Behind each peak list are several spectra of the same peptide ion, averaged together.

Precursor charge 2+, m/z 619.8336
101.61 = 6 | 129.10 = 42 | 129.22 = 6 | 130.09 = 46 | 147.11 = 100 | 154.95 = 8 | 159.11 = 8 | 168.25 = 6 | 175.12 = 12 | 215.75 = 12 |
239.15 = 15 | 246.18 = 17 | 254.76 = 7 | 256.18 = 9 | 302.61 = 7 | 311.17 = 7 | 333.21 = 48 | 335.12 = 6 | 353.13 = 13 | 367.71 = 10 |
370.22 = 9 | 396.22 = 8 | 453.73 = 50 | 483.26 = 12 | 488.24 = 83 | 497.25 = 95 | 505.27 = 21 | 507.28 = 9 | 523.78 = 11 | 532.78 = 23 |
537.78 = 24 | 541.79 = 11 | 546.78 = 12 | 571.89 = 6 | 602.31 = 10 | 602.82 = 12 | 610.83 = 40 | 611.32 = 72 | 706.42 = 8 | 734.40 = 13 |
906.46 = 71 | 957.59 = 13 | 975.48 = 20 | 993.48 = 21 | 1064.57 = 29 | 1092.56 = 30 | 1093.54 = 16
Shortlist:
- VRNHNLGDSVK [99%]
Formula: C51H87N19O17 | Monoisotopic mass: 1237.6527 Da | Explained intensity: 83% | Cleavages seen: 9 of 10 | Residues the ladder does not order: V1-R2
Assignments:
147.11  y1
246.18  y2
333.21  y3
505.27  y5
256.18  b2
370.22  b3
507.28  b4
311.17  b5²⁺
734.40  b6
367.71  b6²⁺
396.22  b7²⁺
906.46  b8
453.73  b8²⁺
993.48  b9
497.25  b9²⁺
1092.56  b10
546.78  b10²⁺
129.10  y1-H2O
130.09  y1-NH3
488.24  y5-NH3
239.15  b2-NH3
975.48  b9-H2O
537.78  b10-H2O²⁺
706.42  a6
1064.57  a10
610.83  precursor-H2O²⁺
611.32  precursor-NH3²⁺
1093.54  b10 iso1

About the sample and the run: Sample from Escherichia coli. For these spectra the fragmentation method was HCD.